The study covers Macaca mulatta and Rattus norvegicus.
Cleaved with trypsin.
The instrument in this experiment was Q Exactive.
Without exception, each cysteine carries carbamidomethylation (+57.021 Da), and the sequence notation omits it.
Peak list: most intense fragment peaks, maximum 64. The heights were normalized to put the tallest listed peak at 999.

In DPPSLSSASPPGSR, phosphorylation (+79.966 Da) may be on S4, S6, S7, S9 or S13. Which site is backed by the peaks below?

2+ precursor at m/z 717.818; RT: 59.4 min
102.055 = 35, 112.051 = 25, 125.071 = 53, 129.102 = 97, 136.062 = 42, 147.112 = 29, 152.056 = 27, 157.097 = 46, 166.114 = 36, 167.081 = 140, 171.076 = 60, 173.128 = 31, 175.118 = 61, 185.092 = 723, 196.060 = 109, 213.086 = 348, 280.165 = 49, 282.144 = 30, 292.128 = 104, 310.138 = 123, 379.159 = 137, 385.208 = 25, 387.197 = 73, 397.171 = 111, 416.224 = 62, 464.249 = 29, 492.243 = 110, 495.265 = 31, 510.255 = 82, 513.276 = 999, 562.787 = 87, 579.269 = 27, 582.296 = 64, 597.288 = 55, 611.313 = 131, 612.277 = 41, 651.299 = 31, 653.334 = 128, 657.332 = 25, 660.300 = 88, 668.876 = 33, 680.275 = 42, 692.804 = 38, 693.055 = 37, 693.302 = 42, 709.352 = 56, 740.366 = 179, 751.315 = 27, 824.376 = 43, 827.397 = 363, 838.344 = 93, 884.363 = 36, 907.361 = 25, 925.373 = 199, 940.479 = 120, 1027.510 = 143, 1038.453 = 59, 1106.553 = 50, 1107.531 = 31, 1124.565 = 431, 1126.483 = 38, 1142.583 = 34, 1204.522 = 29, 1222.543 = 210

The answer is S9, corresponding to DPPSLSSAS(+79.97)PPGSR. S9, not S7, is consistent with y6 at 680.275 and y7 at 751.315. Supporting ion data: b6 at 597.288, y6 at 680.275 and y8 at 838.344. Fit: S9, not S6. y4 at 416.224 and y5 at 513.276: consistent with S9, not with S13.

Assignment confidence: 99%
Peak labels: 175.118: y1, 416.224: y4, 513.276: y5, 680.275: y6, 751.315: y7, 838.344: y8, 925.373: y9, 1038.453: y10, 1222.543: y12, 660.300: y13++, 213.086: b2, 310.138: b3, 397.171: b4, 510.255: b5, 597.288: b6, 495.265: y5-H2O, 582.296: y6-H3PO4, 653.334: y7-H3PO4, 740.366: y8-H3PO4, 827.397: y9-H3PO4, 907.361: y9-H2O, 940.479: y10-H3PO4, 1027.510: y11-H3PO4, 1124.565: y12-H3PO4, 1204.522: y12-H2O, 562.787: y12-H3PO4++, 611.313: y13-H3PO4++, 651.299: y13-H2O++, 292.128: b3-H2O, 379.159: b4-H2O, 492.243: b5-H2O, 824.376: b9-H3PO4, 185.092: a2, 282.144: a3, 385.208: internal PSLS